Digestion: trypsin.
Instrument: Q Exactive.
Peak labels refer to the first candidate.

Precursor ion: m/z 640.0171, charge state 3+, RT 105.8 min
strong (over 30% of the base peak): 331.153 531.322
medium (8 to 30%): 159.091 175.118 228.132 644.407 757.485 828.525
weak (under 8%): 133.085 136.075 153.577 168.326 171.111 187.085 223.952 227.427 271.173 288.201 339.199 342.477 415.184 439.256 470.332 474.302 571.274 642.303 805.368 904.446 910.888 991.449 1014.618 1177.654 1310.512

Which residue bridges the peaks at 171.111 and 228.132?
The gap amounts to 57.021; the matching residue is glycine (G) at residue mass 57.021.

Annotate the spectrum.
y1 175.118 | y2 288.201 | y4 474.302 | y5 531.322 | y6 644.407 | y7 757.485 | y8 828.525 | y9 1014.618 | y10 1177.654 | b2 171.111 | b3 228.132 | b7 642.303 | b9 904.446 | y2-NH3 271.173 | immonium Y 136.075 | immonium W 159.091

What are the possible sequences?
VAGVADEVYWAILGSVLR
Estimated probability: 99%
Other contenders: none